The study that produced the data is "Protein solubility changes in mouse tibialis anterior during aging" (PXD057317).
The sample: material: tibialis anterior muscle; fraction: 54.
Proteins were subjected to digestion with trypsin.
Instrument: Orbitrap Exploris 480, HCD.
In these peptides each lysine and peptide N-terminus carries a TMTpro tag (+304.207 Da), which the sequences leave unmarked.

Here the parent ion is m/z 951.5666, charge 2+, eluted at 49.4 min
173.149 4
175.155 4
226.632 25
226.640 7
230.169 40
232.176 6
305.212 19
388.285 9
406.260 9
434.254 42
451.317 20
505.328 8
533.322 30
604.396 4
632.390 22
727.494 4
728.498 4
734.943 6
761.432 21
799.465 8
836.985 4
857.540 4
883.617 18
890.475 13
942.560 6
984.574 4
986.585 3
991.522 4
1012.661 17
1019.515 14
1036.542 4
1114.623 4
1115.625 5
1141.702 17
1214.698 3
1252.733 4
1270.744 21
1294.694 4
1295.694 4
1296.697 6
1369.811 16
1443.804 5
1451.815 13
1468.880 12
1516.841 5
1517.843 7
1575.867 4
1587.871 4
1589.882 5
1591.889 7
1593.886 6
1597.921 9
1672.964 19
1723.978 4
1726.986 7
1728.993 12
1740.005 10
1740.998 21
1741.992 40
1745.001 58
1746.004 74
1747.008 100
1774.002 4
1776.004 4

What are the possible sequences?
EVVEEEKK (prob. 99%)

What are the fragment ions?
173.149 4 ?
175.155 4 ?
226.632 25 ?
226.640 7 ?
230.169 40 ?
232.176 6 ?
305.212 19 whole tag
388.285 9 ?
406.260 9 a1
434.254 42 b1
451.317 20 y1
505.328 8 a2
533.322 30 b2
604.396 4 a3
632.390 22 b3
727.494 4 ?
728.498 4 ?
734.943 6 y7^2
761.432 21 b4
799.465 8 ?
836.985 4 ?
857.540 4 ?
883.617 18 y2
890.475 13 b5
942.560 6 precursor-H2O^2
984.574 4 ?
986.585 3 ?
991.522 4 a6
1012.661 17 y3
1019.515 14 b6
1036.542 4 ?
1114.623 4 ?
1115.625 5 ?
1141.702 17 y4
1214.698 3 ?
1252.733 4 y5-H2O
1270.744 21 y5
1294.694 4 ?
1295.694 4 ?
1296.697 6 ?
1369.811 16 y6
1443.804 5 ?
1451.815 13 b7
1468.880 12 y7
1516.841 5 ?
1517.843 7 ?
1575.867 4 ?
1587.871 4 ?
1589.882 5 ?
1591.889 7 ?
1593.886 6 ?
1597.921 9 ?
1672.964 19 ?
1723.978 4 ?
1726.986 7 ?
1728.993 12 ?
1740.005 10 ?
1740.998 21 ?
1741.992 40 ?
1745.001 58 ?
1746.004 74 ?
1747.008 100 ?
1774.002 4 ?
1776.004 4 ?

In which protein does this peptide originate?
Myosin-binding protein C, fast-type (Mybpc2, Q5XKE0), residues 188 to 195.

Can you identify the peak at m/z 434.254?
m/z 434.254: b1, the first residue (E), charge 1+.

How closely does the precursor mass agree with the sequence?
The calculated m/z is 951.5718, so the error is -5.5 ppm.

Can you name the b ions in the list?
b1, b2, b3, b4, b5, b6 and b7.